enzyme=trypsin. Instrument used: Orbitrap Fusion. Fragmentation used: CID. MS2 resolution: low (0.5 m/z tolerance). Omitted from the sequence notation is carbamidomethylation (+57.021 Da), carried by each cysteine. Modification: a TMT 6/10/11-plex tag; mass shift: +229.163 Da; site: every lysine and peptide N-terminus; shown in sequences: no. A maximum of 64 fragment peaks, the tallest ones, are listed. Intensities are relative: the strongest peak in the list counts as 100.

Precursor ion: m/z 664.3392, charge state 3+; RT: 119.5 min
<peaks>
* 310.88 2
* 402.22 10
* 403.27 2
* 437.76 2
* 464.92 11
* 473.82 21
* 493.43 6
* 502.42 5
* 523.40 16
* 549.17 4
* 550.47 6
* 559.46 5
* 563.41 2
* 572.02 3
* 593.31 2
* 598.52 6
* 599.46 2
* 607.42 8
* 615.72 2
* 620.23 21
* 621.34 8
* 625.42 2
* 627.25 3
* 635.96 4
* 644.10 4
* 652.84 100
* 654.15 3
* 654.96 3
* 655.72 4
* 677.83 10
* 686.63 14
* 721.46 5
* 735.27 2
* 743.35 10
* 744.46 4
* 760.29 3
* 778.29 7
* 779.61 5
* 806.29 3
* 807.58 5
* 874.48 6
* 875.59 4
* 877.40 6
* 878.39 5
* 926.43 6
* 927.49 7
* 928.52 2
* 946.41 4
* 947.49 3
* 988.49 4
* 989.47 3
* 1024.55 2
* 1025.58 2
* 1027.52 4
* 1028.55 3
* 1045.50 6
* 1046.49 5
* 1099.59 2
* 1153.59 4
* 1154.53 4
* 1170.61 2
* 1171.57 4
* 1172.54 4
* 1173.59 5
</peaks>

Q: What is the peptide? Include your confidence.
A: WDIVMNGPAGTPYAGGR [confident, 99%]

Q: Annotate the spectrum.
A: y10-H2O^2+ 464.92 | y10^2+ 473.82 | b7^2+ or y5 523.40 | y6 620.23 | y6 iso1 621.34 | b11-H2O^2+ or b11-NH3^2+ 677.83 | b11^2+ 686.63 | y7 721.46 | b4 743.35 | b4 iso1 744.46 | y8 778.29 | b5 874.48 | b5 iso1 875.59 | y10 946.41 | y10 iso1 947.49 | b6 988.49 | b6 iso1 989.47 | b7-H2O 1027.52 | b7 1045.50 | b7 iso1 1046.49

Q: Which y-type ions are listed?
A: y6, y7, y8 and y10.